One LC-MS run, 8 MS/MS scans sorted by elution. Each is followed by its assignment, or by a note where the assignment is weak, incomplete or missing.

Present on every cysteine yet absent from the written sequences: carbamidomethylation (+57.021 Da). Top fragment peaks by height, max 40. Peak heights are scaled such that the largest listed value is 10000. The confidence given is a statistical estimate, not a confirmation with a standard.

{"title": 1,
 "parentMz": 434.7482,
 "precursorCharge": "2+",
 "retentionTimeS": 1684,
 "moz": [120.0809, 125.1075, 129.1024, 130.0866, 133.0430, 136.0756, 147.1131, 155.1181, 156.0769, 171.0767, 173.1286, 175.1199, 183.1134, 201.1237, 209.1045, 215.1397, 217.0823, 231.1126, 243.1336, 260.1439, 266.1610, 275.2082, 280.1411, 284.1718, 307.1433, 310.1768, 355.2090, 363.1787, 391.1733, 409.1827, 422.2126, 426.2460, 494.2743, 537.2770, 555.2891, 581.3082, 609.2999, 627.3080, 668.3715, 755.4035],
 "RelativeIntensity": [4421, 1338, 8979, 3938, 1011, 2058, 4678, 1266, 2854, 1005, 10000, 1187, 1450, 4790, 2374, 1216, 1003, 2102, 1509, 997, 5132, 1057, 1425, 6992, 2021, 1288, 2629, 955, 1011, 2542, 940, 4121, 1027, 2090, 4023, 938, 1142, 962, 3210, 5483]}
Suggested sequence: LSLEAAHK - 0.99
Theoretical neutral mass: 867.4814 Da | Precursor mass error: +0.5 ppm | Share of listed intensity explained: 71% | From protein: Proline iminopeptidase (pip, Q73J01) | Precursor neutral mass: 867.482 Da
Matched peaks:
147.1131  y1
284.1718  y2
355.2090  y3
426.2460  y4
555.2891  y5
668.3715  y6
755.4035  y7
201.1237  b2
129.1024  y1-H2O
130.0866  y1-NH3
266.1610  y2-H2O
537.2770  y5-H2O
183.1134  b2-H2O
173.1286  a2
209.1045  int AH
215.1397  int LE-CO
243.1336  int LE
280.1411  int AAH
409.1827  int EAAH

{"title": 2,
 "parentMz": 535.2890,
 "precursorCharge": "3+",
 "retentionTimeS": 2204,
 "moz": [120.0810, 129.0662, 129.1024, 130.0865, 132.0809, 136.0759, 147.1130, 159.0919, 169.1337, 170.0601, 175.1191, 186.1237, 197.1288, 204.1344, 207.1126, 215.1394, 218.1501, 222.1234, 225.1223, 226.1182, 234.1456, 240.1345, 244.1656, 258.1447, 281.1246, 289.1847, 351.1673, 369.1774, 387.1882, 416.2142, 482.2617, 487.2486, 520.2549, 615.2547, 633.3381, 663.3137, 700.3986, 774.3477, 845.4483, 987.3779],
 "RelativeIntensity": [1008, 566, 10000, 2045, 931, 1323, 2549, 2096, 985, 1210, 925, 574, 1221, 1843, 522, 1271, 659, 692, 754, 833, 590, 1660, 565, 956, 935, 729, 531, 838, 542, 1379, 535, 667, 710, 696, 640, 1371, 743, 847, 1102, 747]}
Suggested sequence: KIAASTQIQGGMEAAK - 0.90
Theoretical neutral mass: 1602.8399 Da | Precursor mass error: +3.3 ppm | Share of listed intensity explained: 40% | From protein: SPFH domain/Band 7 family protein (TDE_0704, Q73PU2) | Precursor neutral mass: 1602.845 Da
Matched peaks:
147.1130  y1
218.1501  y2
289.1847  y3
663.3137  y7
700.3986  b7
129.1024  y1-H2O
130.0865  y1-NH3
774.3477  y8-NH3
387.1882  y8-H2O^2

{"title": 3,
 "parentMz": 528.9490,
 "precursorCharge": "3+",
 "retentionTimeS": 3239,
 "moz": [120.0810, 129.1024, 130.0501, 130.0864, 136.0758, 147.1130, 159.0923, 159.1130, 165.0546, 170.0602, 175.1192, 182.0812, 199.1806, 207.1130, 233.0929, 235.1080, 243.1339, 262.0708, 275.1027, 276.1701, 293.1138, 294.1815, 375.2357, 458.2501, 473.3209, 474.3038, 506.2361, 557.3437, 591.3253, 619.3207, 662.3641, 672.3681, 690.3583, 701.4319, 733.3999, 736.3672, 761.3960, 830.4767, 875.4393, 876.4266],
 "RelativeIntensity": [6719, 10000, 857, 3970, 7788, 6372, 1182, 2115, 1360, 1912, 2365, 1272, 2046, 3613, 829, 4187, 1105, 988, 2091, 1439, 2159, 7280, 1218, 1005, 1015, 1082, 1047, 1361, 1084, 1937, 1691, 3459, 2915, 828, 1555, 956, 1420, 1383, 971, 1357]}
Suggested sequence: KSSDFNEKLELFK - 0.60 / other - 0.40
Precursor neutral mass: 1583.825 Da
Matched peaks:
147.1130  y1
294.1815  y2
129.1024  y1-H2O
130.0864  y1-NH3
276.1701  y2-H2O
120.0810  immonium F

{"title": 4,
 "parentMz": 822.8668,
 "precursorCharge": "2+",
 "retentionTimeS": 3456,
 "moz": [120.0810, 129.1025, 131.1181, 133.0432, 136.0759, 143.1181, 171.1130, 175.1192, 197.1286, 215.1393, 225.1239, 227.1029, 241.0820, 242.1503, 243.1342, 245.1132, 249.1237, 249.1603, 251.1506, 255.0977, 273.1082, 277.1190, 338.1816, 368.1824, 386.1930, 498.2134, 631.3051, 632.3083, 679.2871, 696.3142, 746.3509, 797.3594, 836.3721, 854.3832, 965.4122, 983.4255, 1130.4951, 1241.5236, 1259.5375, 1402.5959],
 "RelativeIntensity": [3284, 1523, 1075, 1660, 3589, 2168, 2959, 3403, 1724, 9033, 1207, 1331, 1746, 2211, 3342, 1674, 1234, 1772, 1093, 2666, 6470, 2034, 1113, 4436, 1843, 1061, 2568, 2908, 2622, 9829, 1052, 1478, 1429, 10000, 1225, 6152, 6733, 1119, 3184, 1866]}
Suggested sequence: unknown
Precursor neutral mass: 1643.719 Da

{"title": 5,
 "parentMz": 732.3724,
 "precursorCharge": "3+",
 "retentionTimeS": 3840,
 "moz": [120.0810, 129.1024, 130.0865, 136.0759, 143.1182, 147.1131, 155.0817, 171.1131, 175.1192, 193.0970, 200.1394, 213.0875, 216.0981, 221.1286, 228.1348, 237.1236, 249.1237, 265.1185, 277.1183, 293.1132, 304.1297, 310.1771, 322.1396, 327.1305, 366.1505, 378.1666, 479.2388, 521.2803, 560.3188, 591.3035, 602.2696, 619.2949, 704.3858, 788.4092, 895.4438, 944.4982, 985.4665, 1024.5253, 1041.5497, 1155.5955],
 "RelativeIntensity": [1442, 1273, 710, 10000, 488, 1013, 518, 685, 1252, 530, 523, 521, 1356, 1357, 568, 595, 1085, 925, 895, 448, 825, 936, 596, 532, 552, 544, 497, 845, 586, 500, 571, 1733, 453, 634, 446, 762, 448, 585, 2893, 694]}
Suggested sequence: unidentified
Precursor neutral mass: 2194.095 Da

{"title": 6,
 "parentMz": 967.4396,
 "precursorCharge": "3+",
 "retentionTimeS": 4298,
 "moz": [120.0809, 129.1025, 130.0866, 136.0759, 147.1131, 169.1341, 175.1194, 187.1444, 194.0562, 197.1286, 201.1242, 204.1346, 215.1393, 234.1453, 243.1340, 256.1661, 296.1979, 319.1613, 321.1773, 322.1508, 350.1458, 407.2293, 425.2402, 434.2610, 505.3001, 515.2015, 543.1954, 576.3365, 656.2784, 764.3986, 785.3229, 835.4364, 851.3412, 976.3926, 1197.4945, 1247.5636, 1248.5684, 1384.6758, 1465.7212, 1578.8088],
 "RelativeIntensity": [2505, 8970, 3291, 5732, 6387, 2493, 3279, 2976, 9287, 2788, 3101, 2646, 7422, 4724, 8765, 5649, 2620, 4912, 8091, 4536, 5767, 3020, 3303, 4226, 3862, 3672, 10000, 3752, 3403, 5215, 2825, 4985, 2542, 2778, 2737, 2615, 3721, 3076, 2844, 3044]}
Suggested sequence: unidentified
Precursor neutral mass: 2899.297 Da

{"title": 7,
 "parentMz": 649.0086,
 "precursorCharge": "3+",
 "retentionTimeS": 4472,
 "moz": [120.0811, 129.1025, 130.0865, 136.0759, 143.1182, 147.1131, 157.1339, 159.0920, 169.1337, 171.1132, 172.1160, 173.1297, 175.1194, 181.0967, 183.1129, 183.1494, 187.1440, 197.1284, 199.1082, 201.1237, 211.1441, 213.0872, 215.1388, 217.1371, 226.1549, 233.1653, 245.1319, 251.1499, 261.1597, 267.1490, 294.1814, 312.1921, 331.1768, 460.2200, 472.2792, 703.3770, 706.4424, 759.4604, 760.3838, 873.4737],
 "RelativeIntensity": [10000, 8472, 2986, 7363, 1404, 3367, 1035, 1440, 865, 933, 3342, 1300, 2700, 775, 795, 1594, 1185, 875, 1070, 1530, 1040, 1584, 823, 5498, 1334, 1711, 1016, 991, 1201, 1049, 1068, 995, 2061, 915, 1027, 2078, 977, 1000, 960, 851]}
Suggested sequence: unknown
Precursor neutral mass: 1944.004 Da

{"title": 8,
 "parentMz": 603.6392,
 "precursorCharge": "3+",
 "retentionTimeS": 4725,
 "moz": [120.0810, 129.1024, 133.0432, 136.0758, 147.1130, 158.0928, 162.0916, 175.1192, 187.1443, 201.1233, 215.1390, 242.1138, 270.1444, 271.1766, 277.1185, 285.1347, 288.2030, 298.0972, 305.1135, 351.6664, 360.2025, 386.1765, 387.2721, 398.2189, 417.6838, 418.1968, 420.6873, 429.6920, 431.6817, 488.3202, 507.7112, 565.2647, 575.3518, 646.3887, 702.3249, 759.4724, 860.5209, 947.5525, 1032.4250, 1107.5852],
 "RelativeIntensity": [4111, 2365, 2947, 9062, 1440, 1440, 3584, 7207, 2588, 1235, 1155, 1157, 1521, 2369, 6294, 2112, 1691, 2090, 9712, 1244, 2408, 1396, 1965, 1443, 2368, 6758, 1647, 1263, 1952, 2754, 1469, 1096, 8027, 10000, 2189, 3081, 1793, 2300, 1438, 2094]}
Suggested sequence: no reliable match
Precursor neutral mass: 1807.896 Da

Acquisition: This one is from Treponema denticola ATCC 35405. Label-free proteomics of Treponema denticola outer membrane vesicles and cellular fractions to localise outer membrane proteins and lipoproteins. Whole cell samples are compared with other fractions across replicates. Protein cleavage by trypsin. Fragmentation: HCD; instrument: Q Exactive.